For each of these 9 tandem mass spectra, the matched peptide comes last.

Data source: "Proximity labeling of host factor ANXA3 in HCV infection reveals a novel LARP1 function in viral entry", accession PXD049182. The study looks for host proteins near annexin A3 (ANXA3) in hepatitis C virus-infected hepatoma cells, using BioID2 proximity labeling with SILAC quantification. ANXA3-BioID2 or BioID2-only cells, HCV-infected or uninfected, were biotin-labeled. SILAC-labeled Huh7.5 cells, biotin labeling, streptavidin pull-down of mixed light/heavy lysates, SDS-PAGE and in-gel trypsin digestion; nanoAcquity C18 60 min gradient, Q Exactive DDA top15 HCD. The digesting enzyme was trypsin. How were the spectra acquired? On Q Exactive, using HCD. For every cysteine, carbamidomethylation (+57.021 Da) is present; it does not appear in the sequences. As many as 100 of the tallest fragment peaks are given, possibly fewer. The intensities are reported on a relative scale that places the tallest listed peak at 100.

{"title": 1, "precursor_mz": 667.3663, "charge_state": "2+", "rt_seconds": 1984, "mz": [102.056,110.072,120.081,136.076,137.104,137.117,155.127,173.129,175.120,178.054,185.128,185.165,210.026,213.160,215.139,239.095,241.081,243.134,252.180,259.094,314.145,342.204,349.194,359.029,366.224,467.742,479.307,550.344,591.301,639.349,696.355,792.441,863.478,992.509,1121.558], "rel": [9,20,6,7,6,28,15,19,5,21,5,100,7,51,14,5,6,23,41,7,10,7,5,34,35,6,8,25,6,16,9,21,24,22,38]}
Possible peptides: {"VLEEANQAINPK(+8)": "near certain, 99%"}
Precursor mass error: +3.9 ppm | Source protein: Probable ATP-dependent RNA helicase DDX17 (DDX17, Q92841) | Position in protein: 536-547 | Measured neutral mass: 1332.718 Da
Fragment annotation:
y1: 155.127
y2: 252.180
y3: 366.224
y4: 479.307
y5: 550.344
y7: 792.441
y8: 863.478
y9: 992.509
y10: 1121.558
b2: 213.160
b3: 342.204
y1-H2O: 137.117
y3-NH3: 349.194
a2: 185.165
internal-AI: 185.128
internal-LE-CO: 215.139
internal-EE-H2O: 241.081
internal-LE: 243.134
internal-EE: 259.094
internal-ANQ: 314.145
imm(E): 102.056

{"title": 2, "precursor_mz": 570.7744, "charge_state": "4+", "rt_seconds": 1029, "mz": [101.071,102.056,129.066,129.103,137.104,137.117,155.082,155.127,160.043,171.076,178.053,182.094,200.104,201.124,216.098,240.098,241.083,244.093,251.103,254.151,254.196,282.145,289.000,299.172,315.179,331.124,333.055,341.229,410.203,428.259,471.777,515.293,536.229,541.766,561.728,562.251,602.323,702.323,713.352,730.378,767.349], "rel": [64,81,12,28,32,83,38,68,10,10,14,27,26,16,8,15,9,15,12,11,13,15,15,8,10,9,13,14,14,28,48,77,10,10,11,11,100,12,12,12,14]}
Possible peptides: {"QAVEM(ox)K(+8)NDK(+8)SEEEQSSSSVK(+8)": "very likely, 90%"}
Precursor mass error: +1.6 ppm | Source protein: Heterogeneous nuclear ribonucleoproteins C1/C2 (HNRNPC, P07910) | Position in protein: 224-243 | Measured neutral mass: 2279.068 Da
Fragment annotation:
y1: 155.127
y2: 254.196
y3: 341.229
y4: 428.259
y5: 515.293
y6: 602.323
y7: 730.378
b2: 200.104
b3: 299.172
y1-H2O: 137.117
y7-NH3: 713.352
b2-H2O: 182.094
b3-NH3: 282.145
b4-H2O: 410.203
b12-H2O++: 702.323
a1: 101.071
internal-QS: 216.098
imm(E): 102.056

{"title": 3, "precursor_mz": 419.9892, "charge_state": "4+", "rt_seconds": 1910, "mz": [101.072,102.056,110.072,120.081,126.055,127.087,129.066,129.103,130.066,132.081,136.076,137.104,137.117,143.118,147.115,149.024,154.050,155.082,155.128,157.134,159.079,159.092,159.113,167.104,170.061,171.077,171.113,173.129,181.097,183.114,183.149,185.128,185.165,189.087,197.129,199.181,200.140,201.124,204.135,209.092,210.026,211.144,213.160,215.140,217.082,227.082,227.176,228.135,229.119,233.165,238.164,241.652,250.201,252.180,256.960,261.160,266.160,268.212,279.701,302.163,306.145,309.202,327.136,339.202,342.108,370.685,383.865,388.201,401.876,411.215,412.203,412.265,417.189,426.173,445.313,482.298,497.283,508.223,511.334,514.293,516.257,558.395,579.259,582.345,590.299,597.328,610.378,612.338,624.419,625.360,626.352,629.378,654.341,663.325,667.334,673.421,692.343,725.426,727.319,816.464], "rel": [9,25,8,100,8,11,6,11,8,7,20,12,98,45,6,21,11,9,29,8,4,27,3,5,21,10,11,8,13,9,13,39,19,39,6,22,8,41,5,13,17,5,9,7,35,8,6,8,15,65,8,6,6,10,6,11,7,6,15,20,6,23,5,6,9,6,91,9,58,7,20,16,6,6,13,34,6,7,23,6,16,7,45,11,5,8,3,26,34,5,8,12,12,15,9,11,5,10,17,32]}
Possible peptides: {"VEGDLK(+8)GPEADIK(+8)GPK(+8)": "very likely, 90%"}
Precursor mass error: +4.2 ppm | Source protein: Neuroblast differentiation-associated protein AHNAK (AHNAK, Q09666) | Position in protein: 4746-4761 | Measured neutral mass: 1675.928 Da
Fragment annotation:
y1: 155.128
y2: 252.180
y3: 309.202
y4: 445.313
y5: 558.395
y5++: 279.701
y6: 673.421
y10++: 514.293
y11++: 582.345
b2: 229.119
y1-H2O: 137.117
a2: 201.124
imm(E): 102.056

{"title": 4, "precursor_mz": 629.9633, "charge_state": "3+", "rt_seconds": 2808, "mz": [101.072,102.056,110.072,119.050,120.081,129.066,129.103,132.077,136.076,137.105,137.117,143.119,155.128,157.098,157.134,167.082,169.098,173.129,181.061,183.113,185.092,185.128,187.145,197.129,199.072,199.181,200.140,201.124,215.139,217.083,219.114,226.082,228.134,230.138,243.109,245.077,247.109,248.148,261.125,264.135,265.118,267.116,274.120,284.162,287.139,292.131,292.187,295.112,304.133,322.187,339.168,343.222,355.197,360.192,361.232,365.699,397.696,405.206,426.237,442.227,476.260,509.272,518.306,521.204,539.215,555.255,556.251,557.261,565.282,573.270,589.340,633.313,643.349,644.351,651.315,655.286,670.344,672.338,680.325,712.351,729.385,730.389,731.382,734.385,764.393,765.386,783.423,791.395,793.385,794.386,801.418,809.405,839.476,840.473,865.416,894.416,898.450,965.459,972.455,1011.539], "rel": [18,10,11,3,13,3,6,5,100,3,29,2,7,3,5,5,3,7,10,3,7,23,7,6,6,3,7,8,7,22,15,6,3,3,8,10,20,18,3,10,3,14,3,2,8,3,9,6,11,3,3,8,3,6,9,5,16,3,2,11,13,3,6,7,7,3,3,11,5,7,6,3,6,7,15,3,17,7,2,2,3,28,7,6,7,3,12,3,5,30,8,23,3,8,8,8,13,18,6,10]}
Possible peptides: {"DEPSVAAM(ox)VYPFTGDHK(+8)": "very likely, 85%"}
Precursor mass error: +4.3 ppm | Source protein: ATP-citrate synthase (ACLY, P53396) | Position in protein: 522-538 | Measured neutral mass: 1886.868 Da
Fragment annotation:
y1: 155.128
y2: 292.187
y5: 565.282
y6: 712.351
y7: 809.405
y7++: 405.206
b2: 245.077
y1-H2O: 137.117
y7-H2O: 791.395
a2: 217.083
internal-PSV: 284.162
internal-PSVA: 355.197
internal-VYP: 360.192
internal-PSVAA: 426.237
internal-PSVAAM(ox): 573.270
internal-PFTGDH: 655.286
imm(E): 102.056
imm(H): 110.072
imm(F): 120.081
imm(Y): 136.076

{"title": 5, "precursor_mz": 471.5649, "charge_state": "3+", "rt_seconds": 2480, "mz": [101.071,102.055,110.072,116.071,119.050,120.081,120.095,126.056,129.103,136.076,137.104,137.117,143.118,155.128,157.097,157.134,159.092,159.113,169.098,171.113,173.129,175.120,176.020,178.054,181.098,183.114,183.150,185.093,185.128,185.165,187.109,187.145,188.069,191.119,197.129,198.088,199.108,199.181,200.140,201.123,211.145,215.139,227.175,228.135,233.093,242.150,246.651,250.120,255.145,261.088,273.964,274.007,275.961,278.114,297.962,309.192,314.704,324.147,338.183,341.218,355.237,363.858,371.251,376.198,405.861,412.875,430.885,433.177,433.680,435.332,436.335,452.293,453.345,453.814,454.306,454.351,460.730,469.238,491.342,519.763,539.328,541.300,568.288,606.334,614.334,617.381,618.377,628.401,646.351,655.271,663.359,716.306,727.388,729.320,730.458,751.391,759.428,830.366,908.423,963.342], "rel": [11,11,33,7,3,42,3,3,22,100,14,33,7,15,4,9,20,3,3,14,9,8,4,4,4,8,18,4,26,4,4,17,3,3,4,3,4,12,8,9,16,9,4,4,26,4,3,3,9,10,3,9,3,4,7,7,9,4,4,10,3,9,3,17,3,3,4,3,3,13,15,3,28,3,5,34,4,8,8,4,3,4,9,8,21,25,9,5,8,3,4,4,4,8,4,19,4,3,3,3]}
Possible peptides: {"YNPTWHCIVGR(+10)": "near certain, 99%"}
Precursor mass error: +2.4 ppm | Measured neutral mass: 1411.673 Da
Fragment annotation:
y1: 185.128
y2: 242.150
y3: 341.218
y3++: 171.113
y4: 454.306
y5: 614.334
y6: 751.391
y6++: 376.198
y7++: 469.238
y8++: 519.763
y9++: 568.288
b2: 278.114
y7-NH3++: 460.730
b2-NH3: 261.088
a2: 250.120
imm(H): 110.072
imm(Y): 136.076
imm(W): 159.092

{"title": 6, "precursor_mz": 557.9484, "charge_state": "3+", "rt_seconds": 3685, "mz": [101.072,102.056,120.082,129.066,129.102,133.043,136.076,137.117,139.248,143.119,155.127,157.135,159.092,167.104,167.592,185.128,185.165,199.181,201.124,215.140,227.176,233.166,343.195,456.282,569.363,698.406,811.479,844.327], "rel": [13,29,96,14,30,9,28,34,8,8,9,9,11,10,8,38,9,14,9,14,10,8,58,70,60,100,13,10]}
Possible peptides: {"GAGTDEGCLIEILASR(+10)": "very likely, 90%"}
Precursor mass error: +3.6 ppm | Source protein: Annexin A4 (ANXA4, P09525) | Position in protein: 101-116 | Measured neutral mass: 1670.823 Da
Fragment annotation:
y1: 185.128
y3: 343.195
y4: 456.282
y5: 569.363
y6: 698.406
y7: 811.479
b2: 129.066
a2: 101.072
internal-LI-CO: 199.181
internal-LI: 227.176
imm(E): 102.056
imm(C(cam)): 133.043

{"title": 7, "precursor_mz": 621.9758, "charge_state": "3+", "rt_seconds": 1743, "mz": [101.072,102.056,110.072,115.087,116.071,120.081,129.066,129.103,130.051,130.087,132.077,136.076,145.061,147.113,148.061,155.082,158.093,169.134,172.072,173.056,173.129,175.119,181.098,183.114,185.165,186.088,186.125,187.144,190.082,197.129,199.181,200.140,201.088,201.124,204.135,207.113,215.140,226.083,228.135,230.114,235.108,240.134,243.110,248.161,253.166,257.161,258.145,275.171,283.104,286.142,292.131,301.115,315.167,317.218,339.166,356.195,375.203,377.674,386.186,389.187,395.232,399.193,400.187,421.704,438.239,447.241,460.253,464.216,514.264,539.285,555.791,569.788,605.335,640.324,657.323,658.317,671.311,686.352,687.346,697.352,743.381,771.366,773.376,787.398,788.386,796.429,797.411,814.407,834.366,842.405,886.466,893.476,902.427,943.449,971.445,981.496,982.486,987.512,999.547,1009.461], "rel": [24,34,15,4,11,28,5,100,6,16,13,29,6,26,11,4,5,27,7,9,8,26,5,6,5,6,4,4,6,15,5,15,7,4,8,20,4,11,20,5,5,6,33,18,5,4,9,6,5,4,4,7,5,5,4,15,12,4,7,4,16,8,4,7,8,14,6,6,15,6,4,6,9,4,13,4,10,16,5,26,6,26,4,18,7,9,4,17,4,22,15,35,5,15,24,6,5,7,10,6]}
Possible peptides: {"LREDE(me)NAEPVGTTYQK": "very likely, 85%"}
Precursor mass error: +2.4 ppm | Source protein: Drebrin (DBN1, Q16643) | Position in protein: 150-165 | Measured neutral mass: 1862.906 Da
Fragment annotation:
y1: 147.113
y2: 275.171
y3: 438.239
y4: 539.285
y6: 697.352
y7: 796.429
y8: 893.476
y8++: 447.241
b4: 514.264
b5: 657.323
b6: 771.366
b6++: 386.186
b7: 842.405
b7++: 421.704
b8: 971.445
y1-H2O: 129.103
y1-NH3: 130.087
y2-H2O: 257.161
y2-NH3: 258.145
b2-NH3: 253.166
b6-NH3++: 377.674
a7: 814.407
a8: 943.449
imm(Q): 101.072
imm(E): 102.056
imm(Y): 136.076

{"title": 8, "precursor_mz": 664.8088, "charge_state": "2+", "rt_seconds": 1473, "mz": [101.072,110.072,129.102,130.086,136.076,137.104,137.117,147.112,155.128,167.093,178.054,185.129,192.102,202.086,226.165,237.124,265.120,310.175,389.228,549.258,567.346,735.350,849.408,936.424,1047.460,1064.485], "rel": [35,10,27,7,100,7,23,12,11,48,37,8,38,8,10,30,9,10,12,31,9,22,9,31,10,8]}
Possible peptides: {"YTQSNSVCYAK(+8)": "near certain, 99%"}
Precursor mass error: +5.5 ppm | Source protein: Bifunctional purine biosynthesis protein ATIC (ATIC, P31939) | Position in protein: 427-437 | Measured neutral mass: 1327.603 Da
Fragment annotation:
y1: 155.128
y2: 226.165
y3: 389.228
y4: 549.258
y6: 735.350
y7: 849.408
y8: 936.424
y9: 1064.485
b2: 265.120
y1-H2O: 137.117
y9-NH3: 1047.460
a2: 237.124
imm(Q): 101.072
imm(Y): 136.076

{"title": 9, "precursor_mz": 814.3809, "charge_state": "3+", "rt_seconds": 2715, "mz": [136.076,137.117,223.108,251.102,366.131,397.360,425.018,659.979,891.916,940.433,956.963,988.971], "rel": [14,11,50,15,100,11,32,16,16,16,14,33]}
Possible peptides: {"SYDVPPPPM(ox)EPDHPFYSNISK(+8)": "very likely, 90%"}
Precursor mass error: +3.0 ppm | Measured neutral mass: 2440.121 Da
Fragment annotation:
y15++: 891.916
y16++: 940.433
y17++: 988.971
b2: 251.102
b3: 366.131
y1-H2O: 137.117
y17-CH4SO++: 956.963
a2: 223.108
imm(Y): 136.076